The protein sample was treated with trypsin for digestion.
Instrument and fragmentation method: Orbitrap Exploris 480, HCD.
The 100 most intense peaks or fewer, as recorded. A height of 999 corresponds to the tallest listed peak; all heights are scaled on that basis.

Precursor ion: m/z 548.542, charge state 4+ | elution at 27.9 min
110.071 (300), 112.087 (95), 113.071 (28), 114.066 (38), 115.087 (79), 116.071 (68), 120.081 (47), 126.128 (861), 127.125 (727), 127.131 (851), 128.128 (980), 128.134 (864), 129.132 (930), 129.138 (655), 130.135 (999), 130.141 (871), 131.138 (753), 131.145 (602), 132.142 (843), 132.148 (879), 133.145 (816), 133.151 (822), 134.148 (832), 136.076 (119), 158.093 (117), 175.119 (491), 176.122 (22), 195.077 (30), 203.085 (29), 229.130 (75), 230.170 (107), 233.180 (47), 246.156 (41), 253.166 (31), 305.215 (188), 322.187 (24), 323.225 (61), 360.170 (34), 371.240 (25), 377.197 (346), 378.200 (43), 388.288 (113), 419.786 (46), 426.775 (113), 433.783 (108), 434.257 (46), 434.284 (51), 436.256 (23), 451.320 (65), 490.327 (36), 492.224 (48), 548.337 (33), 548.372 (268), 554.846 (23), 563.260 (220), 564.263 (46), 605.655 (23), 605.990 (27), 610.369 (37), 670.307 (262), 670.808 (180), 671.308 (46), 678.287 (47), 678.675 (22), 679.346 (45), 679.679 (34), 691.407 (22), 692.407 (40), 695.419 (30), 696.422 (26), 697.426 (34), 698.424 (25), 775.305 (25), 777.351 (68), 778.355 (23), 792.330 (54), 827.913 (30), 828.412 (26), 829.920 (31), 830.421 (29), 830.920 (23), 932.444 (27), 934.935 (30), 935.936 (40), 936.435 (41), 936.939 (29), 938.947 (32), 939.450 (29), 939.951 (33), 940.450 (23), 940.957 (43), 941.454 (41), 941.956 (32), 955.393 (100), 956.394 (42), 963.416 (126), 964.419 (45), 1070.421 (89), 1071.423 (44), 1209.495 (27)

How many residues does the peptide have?
Length: 13 residues.

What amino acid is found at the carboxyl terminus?
Arginine [R].

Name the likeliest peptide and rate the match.
* [TMTpro]-K[TMTpro]DIRDYNDADMAR: confident

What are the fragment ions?
112.087 = Imm-R-NH3, 126.128 = reporter ion, 127.125 = reporter ion, 127.131 = reporter ion, 128.128 = reporter ion, 128.134 = reporter ion, 129.132 = reporter ion, 129.138 = reporter ion, 130.135 = reporter ion, 130.141 = reporter ion, 131.138 = reporter ion, 131.145 = reporter ion, 132.142 = reporter ion, 132.148 = reporter ion, 133.145 = reporter ion, 133.151 = reporter ion, 134.148 = reporter ion, 136.076 = Imm-Y, 158.093 = y1-NH3, 175.119 = y1, 176.122 = y1 13C, 203.085 = int(MA), 229.130 = y2-NH3, 246.156 = y2, 305.215 = whole tag, 360.170 = y3-NH3, 377.197 = y3, 378.200 = y3 13C, 426.775 = b2²⁺, 492.224 = y4, 563.260 = y5, 564.263 = y5 13C, 605.655 = b10³⁺, 605.990 = b10³⁺ 13C, 610.369 = b5-NH3²⁺, 670.307 = y11²⁺, 670.808 = y11²⁺ 13C, 671.308 = y11²⁺ 13C2, 678.287 = y6, 691.407 = b6-H2O²⁺, 775.305 = y7-NH3, 792.330 = y7, 955.393 = y8, 956.394 = y8 13C, 1070.421 = y9, 1071.423 = y9 13C, 1209.495 = y10-NH3

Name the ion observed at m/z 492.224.
That's y4 at m/z 492.224, in other words the last 4 residues (DMAR), charge 1+.